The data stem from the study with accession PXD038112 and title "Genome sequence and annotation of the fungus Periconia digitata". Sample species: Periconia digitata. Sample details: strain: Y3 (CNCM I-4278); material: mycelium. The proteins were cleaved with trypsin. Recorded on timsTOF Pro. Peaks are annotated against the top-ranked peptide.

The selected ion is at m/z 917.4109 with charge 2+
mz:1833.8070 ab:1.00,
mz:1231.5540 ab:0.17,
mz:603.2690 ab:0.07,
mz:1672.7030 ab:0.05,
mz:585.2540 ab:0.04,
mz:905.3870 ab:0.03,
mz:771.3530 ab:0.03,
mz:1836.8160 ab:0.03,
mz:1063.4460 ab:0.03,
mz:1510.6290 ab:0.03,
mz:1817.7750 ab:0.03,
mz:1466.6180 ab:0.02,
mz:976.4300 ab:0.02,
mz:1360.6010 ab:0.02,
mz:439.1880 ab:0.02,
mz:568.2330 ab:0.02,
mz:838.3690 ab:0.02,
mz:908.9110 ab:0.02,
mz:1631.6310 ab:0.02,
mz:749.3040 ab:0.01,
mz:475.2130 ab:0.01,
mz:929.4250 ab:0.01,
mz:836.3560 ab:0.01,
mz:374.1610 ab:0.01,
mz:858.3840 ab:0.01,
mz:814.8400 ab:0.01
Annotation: 374.16 is b4; 475.21 is b5; 585.25 is b6-H2O; 603.27 is b6; 771.35 is b8; 838.37 is y17++; 858.38 is b9; 905.39 is y9; 908.91 is precursor-NH3++; 929.43 is b10; 976.43 is y10; 1063.45 is y11; 1231.55 is y13; 1833.81 is precursor
Possible identities: {"ASNTTQPASAGGDSDALDR": 0.90}
Modifications: none
Calculated mass: 1832.8137 Da
Intensity explained: 85%
Backbone bonds with an ion: 7 of 18
Protein: 26S proteasome regulatory subunit 4 homolog (PDIGIT_LOCUS6434, A0A9W4XQ74)
Position in protein: 95-113
Species: Periconia digitata